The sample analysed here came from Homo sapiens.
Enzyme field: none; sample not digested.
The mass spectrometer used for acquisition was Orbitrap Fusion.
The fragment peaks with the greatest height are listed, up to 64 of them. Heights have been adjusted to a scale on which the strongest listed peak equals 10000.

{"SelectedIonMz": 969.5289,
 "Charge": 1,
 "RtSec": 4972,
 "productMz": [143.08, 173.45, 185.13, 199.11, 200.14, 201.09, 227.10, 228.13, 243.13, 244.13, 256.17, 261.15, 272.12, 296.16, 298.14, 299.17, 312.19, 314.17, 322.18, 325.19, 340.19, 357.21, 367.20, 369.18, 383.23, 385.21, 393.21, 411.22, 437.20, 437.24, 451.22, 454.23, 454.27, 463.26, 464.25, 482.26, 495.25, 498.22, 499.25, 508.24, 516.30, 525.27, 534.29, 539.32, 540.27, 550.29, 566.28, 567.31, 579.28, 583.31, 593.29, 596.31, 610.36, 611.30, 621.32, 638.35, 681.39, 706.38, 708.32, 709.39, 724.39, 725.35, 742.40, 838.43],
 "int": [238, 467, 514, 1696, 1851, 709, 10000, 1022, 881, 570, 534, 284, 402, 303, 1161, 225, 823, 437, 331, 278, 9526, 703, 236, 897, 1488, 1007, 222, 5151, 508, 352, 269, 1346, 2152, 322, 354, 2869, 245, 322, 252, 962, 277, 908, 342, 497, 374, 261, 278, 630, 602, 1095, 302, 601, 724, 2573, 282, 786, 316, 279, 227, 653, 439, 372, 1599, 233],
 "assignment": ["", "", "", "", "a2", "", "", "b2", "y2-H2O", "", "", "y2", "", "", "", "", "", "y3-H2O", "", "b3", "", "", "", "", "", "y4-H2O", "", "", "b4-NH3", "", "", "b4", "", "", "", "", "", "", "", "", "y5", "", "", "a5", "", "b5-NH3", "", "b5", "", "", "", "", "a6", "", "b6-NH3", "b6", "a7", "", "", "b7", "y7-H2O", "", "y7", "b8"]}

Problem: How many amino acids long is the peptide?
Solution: Its length is 9 residues.

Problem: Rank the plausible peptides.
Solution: {"NIPELAAEL": "near certain"}